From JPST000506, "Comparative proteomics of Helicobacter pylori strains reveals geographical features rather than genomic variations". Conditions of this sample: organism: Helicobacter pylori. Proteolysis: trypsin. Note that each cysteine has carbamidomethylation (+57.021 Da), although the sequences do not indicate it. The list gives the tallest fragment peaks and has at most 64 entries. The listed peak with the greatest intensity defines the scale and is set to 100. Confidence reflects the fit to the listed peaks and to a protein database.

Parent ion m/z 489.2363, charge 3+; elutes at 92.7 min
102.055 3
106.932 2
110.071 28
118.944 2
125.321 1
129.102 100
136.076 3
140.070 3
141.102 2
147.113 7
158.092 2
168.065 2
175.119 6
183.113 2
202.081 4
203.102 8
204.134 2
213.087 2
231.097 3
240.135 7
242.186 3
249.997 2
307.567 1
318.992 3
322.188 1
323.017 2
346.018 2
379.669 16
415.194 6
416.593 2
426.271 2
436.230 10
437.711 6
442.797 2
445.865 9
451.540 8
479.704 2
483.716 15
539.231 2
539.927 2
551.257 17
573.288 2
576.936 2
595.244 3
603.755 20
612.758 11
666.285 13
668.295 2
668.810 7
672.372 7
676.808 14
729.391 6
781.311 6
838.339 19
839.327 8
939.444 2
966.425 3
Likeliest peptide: LKEEKGDN(deam)DNFR
Chance of being right: 99%
PTMs: deamidation on N8; Chemical formula: C61H96N18O24; Theoretical neutral mass: 1464.6845 Da; Cleavages seen: 10 of 11; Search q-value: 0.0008; From protein: Urease subunit beta (ureB, P69996); Position in protein: 390-401; Species: Helicobacter pylori
Fragment assignments:
- E immonium, 102.055
- y1-NH3, 158.092
- y1, 175.119
- b2, 242.186
- y2, 322.188
- y3, 436.230
- y11+++, 451.540
- y8++, 483.716
- y9-H2O++, 539.231
- y4, 551.257
- y10-H2O++, 603.755
- y10++, 612.758
- y5, 666.285
- y11-NH3++, 668.295
- y11++, 676.808
- y6, 781.311
- y7, 838.339
- y8, 966.425